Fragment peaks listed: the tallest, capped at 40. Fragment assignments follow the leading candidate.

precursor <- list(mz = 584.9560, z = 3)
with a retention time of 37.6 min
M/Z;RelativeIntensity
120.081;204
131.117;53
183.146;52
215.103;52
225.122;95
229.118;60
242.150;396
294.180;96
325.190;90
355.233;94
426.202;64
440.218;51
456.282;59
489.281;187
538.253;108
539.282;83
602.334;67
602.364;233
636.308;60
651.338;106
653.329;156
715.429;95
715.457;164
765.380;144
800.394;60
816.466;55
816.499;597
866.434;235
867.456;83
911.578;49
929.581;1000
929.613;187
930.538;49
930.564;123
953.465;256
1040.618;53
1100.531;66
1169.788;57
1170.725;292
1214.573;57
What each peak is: 120.08 -> F immonium, 215.10 -> b2, 294.18 -> y2, 325.19 -> internal PIN, 426.20 -> b5, 538.25 -> y4, 539.28 -> b6, 636.31 -> b7-NH3, 651.34 -> y5, 653.33 -> b7, 765.38 -> y6, 800.39 -> b8, 866.43 -> y7, 953.47 -> y8, 1100.53 -> y9, 1214.57 -> y10
Candidates, best first:
- VDGGPINFSTNLDEFK, probability 99%
Modified residues: none; Calculated monoisotopic mass: 1751.8366 Da; Matched intensity: 31%; Cleavages seen: 10 of 15; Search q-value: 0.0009; Measured neutral mass: 1751.846 Da

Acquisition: Biological source: Schistosoma haematobium. The proteins were cleaved with trypsin. MS instrument: TripleTOF 5600.